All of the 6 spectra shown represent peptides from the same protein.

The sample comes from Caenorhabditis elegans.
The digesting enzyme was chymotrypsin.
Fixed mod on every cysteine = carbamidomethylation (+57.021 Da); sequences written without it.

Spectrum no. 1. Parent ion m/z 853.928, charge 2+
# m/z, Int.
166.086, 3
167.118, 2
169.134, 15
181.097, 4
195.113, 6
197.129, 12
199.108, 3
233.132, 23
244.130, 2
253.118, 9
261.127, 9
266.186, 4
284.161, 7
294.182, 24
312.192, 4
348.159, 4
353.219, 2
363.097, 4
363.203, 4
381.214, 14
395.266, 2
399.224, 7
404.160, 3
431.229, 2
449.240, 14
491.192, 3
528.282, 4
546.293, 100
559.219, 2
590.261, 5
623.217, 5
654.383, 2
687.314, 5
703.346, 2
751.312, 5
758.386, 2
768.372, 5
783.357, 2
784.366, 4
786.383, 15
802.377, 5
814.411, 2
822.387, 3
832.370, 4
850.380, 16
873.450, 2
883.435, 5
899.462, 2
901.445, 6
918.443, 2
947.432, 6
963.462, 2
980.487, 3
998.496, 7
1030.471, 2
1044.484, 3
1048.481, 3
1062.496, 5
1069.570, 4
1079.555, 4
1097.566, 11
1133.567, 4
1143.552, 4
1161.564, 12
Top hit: M(+15.99)ISCDKVPTLPPVSF [confident, 99%]
Identified fragments: 166.086 = y1, 167.118 = int PP-28, 181.097 = int PT-18, 195.113 = int PP, 197.129 = b2-64, 199.108 = int PT, 233.132 = a2, 244.130 = int DK, 253.118 = y2, 261.127 = b2, 284.161 = b3-64, 294.182 = int PPV, 312.192 = int PTL, 348.159 = b3, 363.097 = int SCD, 381.214 = int PPVS, 404.160 = int CDK, 431.229 = y4-18, 449.240 = y4, 491.192 = int SCDK, 528.282 = y5-18, 546.293 = y5, 559.219 = b5-64, 623.217 = b5, 687.314 = b6-64, 751.312 = b6, 786.383 = b7-64, 822.387 = a7, 832.370 = b7-18, 850.380 = b7, 883.435 = b8-64, 947.432 = b8, 1030.471 = b9-18, 1048.481 = b9, 1097.566 = b10-64, 1133.567 = a10, 1143.552 = b10-18, 1161.564 = b10

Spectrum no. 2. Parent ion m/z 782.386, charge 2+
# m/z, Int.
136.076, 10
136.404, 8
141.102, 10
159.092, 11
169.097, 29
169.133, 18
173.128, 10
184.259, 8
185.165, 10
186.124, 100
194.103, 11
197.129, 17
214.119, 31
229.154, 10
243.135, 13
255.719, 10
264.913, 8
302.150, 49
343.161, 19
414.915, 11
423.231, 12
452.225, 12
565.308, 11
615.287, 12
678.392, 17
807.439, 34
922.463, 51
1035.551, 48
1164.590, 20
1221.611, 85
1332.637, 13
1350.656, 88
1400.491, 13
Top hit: NVEGEIDELLRNY [confident, 99%]
Identified fragments: 136.076 = immonium Y, 186.124 = a2, 214.119 = b2, 243.135 = int EI, 343.161 = b3, 452.225 = y3, 565.308 = y4, 678.392 = y5, 807.439 = y6, 922.463 = y7, 1035.551 = y8, 1164.590 = y9, 1221.611 = y10, 1332.637 = y11-18, 1350.656 = y11

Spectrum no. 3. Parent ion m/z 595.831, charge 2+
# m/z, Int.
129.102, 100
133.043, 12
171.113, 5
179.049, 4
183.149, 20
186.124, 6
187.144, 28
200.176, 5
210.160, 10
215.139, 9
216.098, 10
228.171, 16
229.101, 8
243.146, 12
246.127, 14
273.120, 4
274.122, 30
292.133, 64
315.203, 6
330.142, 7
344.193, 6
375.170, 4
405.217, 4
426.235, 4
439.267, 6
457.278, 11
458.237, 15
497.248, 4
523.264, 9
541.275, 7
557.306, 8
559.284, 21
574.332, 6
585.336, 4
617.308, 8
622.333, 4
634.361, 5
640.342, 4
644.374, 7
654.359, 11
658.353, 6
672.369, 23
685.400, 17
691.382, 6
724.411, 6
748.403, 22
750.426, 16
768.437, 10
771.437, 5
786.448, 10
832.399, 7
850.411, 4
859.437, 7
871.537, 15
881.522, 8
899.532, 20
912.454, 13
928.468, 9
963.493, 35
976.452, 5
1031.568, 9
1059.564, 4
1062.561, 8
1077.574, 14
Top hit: KVSQGGKTICL [confident, 99%]
Identified fragments: 133.043 = immonium C(cam), 200.176 = a2, 210.160 = b2-18, 228.171 = b2, 243.146 = int GGK, 273.120 = int SQG, 274.122 = y2-18, 292.133 = y2, 315.203 = b3, 330.142 = int SQGG, 344.193 = int GGKT, 375.170 = int TIC, 405.217 = y3, 426.235 = b4-17, 557.306 = b6, 634.361 = y5, 685.400 = b7, 691.382 = y6, 748.403 = y7, 768.437 = b8-18, 786.448 = b8, 859.437 = y8-17, 871.537 = a9, 881.522 = b9-18, 899.532 = b9, 963.493 = y9, 1031.568 = a10, 1059.564 = b10, 1062.561 = y10

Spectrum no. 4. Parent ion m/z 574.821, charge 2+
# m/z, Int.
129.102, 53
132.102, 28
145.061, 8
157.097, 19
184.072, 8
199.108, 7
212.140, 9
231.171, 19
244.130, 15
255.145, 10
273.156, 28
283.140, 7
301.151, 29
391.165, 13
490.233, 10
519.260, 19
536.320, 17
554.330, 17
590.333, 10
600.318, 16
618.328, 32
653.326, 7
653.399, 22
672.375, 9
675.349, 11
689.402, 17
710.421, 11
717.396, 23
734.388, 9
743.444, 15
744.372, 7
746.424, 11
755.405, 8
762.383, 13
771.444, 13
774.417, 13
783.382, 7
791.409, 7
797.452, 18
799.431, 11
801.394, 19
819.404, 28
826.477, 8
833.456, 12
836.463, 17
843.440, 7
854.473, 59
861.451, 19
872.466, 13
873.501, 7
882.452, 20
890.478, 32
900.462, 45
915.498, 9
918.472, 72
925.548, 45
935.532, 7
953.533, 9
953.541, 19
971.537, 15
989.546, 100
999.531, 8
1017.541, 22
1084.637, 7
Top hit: KM(+15.99)DKVVGSGVL [confident, 99%]
Identified fragments: 132.102 = y1, 212.140 = b2-64, 231.171 = y2, 244.130 = int VGS, 301.151 = b5-17^2, 391.165 = b3, 490.233 = int M(+15.99)DKV, 519.260 = b4, 554.330 = b5-64, 590.333 = a5, 600.318 = b5-18, 618.328 = b5, 653.399 = b6-64, 689.402 = a6, 710.421 = b7-64, 717.396 = b6, 746.424 = a7, 774.417 = b7, 797.452 = b8-64, 833.456 = a8, 843.440 = b8-18, 854.473 = b9-64, 861.451 = b8, 873.501 = y9, 890.478 = a9, 900.462 = b9-18, 918.472 = b9, 953.541 = b10-64, 989.546 = a10, 999.531 = b10-18, 1017.541 = b10

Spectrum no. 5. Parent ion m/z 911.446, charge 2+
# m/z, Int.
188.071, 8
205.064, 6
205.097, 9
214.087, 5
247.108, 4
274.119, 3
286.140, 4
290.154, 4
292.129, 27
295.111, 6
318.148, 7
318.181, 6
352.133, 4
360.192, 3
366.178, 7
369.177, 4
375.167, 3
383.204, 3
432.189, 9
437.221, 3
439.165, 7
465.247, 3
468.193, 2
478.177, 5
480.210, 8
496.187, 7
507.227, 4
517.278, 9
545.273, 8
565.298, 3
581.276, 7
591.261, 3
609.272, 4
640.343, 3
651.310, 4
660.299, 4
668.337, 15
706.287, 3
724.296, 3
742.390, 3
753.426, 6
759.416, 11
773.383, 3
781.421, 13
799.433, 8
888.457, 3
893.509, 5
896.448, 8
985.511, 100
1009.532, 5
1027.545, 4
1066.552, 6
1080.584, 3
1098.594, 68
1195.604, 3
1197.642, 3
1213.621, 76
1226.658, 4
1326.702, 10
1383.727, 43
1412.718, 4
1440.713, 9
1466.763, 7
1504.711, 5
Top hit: SGFM(+15.99)GIDLPERVGELW [confident, 99%]
Identified fragments: 205.064 = int M(+15.99)G, 205.097 = y1, 274.119 = b3-18, 286.140 = int GID, 292.129 = b3, 295.111 = int FM(+15.99), 318.148 = int M(+15.99)GI, 318.181 = y2, 352.133 = int GFM(+15.99), 375.167 = b4-64, 383.204 = int PER, 432.189 = b5-64, 439.165 = b4, 468.193 = a5, 478.177 = b5-18, 496.187 = b5, 545.273 = b6-64, 581.276 = a6, 591.261 = b6-18, 609.272 = b6, 651.310 = b12-17^2, 660.299 = b7-64, 668.337 = int PERVGE, 706.287 = b7-18, 724.296 = b7, 742.390 = y6-17, 759.416 = y6, 773.383 = b8-64, 888.457 = y7, 985.511 = y8, 1080.584 = y9-18, 1098.594 = y9, 1195.604 = y10-18, 1213.621 = y10, 1326.702 = y11, 1383.727 = y12, 1440.713 = b14-64, 1466.763 = y13-64, 1504.711 = b14

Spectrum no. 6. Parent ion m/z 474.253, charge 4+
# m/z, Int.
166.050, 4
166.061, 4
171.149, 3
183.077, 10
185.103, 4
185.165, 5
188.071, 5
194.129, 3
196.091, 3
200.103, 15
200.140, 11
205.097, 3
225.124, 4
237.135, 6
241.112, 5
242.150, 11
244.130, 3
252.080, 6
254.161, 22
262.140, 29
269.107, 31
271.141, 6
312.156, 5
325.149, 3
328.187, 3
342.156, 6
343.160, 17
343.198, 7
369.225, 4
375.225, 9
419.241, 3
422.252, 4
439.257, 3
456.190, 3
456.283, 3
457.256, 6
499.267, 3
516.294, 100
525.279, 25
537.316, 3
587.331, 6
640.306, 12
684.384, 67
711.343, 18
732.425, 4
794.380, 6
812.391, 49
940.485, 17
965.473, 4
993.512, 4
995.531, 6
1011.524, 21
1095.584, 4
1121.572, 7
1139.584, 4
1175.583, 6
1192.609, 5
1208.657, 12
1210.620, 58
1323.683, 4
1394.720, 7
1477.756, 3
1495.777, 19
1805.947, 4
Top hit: AQAKTADGRPVDPAPRPF [confident, 99%]
Identified fragments: 183.077 = b2-17, 200.103 = b2, 200.140 = int AK, 254.161 = int RP, 271.141 = b3, 312.156 = int PVD, 419.241 = y3, 422.252 = int PAPR, 516.294 = y4, 587.331 = y5, 684.384 = y6, 995.531 = y9, 1095.584 = b11, 1192.609 = b12-18, 1208.657 = y11, 1210.620 = b12, 1323.683 = y12, 1394.720 = y13, 1477.756 = y14-18, 1495.777 = y14, 1805.947 = y17-17

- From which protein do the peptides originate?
  Aspartic protease 4 (asp-4, Q21966).

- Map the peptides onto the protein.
  NVEGEIDELLRNY (77-89), KMDKVVGSGVL (277-287), MISCDKVPTLPPVSF (329-343), KVSQGGKTICL (360-370), SGFMGIDLPERVGELW (371-386), AQAKTADGRPVDPAPRPF (410-427).

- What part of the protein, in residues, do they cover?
  Coverage 19% (84/444 residues).